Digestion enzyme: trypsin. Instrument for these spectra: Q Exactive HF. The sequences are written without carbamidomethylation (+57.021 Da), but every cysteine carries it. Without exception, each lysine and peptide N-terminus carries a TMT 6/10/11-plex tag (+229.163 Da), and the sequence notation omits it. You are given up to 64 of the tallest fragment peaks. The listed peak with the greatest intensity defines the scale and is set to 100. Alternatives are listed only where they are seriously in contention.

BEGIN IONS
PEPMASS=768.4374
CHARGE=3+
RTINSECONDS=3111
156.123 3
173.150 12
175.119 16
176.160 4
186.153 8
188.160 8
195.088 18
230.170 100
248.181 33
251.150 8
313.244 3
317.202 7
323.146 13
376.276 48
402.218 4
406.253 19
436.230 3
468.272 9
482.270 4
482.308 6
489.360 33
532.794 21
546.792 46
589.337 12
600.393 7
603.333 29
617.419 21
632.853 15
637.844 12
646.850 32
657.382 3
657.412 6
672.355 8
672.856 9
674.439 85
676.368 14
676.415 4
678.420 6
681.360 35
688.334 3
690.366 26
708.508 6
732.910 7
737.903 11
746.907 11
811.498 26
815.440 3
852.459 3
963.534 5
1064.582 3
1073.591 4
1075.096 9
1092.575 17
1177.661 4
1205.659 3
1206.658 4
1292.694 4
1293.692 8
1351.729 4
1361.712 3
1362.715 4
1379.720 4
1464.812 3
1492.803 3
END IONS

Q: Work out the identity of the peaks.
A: y(1) (376.276), y(2) (489.360), y(3) (617.419), y(4) (674.439), y(5) (811.498), y(5)++ (406.253), b(1) (317.202), b(4) (963.534), b(4)++ (482.270), b(5) (1092.575), b(5)++ (546.792), b(6) (1205.659), b(6)++ (603.333), b(7) (1292.694), b(7)++ (646.850), b(8) (1379.720), b(8)++ (690.366), b(9) (1492.803), b(9)++ (746.907), b(10)++ (815.440), y(3)-NH3 (600.393), y(4)-NH3 (657.412), b(7)-H2O++ (637.844), b(8)-H2O (1361.712), b(8)-H2O++ (681.360), b(9)-H2O++ (737.903), a(5) (1064.582), a(6) (1177.661), a(8) (1351.729), a(9) (1464.812), internal HG (195.088), internal LH (251.150), internal HGQ (323.146), internal LHGQ (436.230), intact tag (230.170), b(6) isotope (1206.658), b(8)-H2O isotope (1362.715)

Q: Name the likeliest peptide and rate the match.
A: SKCEELSSLHGQLK, probability 99%

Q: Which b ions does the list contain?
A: b1, b4, b5, b6, b7, b8, b9 and b10.